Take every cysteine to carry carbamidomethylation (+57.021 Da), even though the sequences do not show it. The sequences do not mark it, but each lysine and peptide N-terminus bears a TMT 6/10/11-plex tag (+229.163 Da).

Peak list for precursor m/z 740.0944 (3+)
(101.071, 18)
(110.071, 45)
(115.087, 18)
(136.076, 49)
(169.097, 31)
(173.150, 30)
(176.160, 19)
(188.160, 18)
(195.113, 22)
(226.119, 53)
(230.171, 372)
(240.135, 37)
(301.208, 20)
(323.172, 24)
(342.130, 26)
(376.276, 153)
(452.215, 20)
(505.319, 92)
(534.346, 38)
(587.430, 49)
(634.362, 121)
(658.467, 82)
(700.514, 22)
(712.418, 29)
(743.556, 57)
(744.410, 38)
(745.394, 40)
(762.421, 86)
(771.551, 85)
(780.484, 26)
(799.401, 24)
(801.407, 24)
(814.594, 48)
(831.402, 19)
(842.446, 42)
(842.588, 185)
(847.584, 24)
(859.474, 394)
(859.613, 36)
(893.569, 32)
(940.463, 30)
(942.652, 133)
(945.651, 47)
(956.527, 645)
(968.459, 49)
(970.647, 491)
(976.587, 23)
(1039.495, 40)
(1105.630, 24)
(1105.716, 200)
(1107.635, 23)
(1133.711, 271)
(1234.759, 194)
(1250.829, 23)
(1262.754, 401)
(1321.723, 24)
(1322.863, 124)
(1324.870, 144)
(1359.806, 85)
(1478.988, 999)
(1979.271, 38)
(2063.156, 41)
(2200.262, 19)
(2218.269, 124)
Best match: AKLAQYEPPQEEK
Confidence: 99%
Molecular formula: C92[13C]12H167N20[15N]3O29
Theoretical neutral mass: 2217.2614 Da
Bond coverage: 12 of 12
From protein: c-Myc-binding protein (MYCBP, Q99417)
Species: Homo sapiens
Stretches of unproven order: none
Fragment ions:
immonium Q	101.071
immonium Y	136.076
internal-PP	195.113
internal-PQ	226.119
cleaved tag	230.171
b_1	301.208
internal-PPQ	323.172
y_1	376.276
internal-EPPQ	452.215
y_2	505.319
y_3	634.362
b_2	658.467
a_3	743.556
y_4-H2O	744.410
y_4-NH3	745.394
y_4	762.421
b_3	771.551
a_4	814.594
y_5-NH3	842.446
b_4	842.588
y_5	859.474
a_5	942.652
y_6	956.527
b_5	970.647
a_6	1105.716
b_6	1133.711
a_7	1234.759
b_7	1262.754
b_8	1359.806
prec	2218.269

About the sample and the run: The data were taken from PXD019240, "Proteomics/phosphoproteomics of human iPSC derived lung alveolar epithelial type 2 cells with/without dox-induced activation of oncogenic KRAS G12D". Biological source: Homo sapiens. Digestion enzyme: trypsin. Data were collected on Q Exactive HF-X. The peak lists were processed by MaxQuant, which moves fragments of known charge to their 1+ m/z.